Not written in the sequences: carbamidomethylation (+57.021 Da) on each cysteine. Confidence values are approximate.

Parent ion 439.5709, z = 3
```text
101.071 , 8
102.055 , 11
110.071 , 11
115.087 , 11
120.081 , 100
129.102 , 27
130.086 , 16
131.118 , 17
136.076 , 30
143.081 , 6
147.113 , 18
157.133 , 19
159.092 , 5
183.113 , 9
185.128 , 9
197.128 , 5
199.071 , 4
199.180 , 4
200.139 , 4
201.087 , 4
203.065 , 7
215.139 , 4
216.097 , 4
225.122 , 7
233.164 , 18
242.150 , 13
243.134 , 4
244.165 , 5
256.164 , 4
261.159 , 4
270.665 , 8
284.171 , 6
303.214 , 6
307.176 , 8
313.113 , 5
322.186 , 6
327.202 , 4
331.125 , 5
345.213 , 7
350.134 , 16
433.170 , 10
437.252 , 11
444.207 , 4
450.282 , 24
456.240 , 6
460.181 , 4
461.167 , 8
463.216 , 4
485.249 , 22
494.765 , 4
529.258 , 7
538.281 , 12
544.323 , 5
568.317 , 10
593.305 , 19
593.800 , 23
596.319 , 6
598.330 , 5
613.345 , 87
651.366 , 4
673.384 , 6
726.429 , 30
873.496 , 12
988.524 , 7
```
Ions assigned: y_1 (147.113), y_2 (303.214), y_3 (450.282), y_4 (613.345), y_4++ (307.176), y_5 (726.429), y_6 (873.496), y_6++ (437.252), y_7 (988.524), y_7++ (494.765), y_8++ (538.281), b_2 (242.150), b_4 (444.207), y_1-H2O (129.102), y_1-NH3 (130.086), y_4-NH3 (596.319), y_9-H2O++ (593.305), y_9-NH3++ (593.800), b_2-NH3 (225.122), internal SD (203.065), internal QS (216.097), internal FI-CO (233.164), internal FI (261.159), internal QSD-H2O (313.113), internal QSD (331.125), internal SDF (350.134), internal SDFI (463.216), immonium Q (101.071), immonium F (120.081), immonium Y (136.076)
Hits:
1) IQSDFIYFRK: 0.99
Formula: C63H93N15O16
Calculated monoisotopic mass: 1315.6925 Da
Precursor error: -1.2 ppm
Source protein: DENN domain-containing protein 11 (DENND11, A4D1U4)
Residues: 118-127
Organism: Homo sapiens
Observed mass: 1315.691 Da
Residues the ladder does not order: I1-Q2

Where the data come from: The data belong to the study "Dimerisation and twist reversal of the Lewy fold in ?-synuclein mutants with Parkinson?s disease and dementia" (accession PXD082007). Source organism: Homo sapiens. Recorded for this sample: material: brain; extract: sarkosyl-insoluble fraction; method: label-free LC-MS/MS, Q Exactive Plus. enzyme=trypsin. Fragmented using HCD.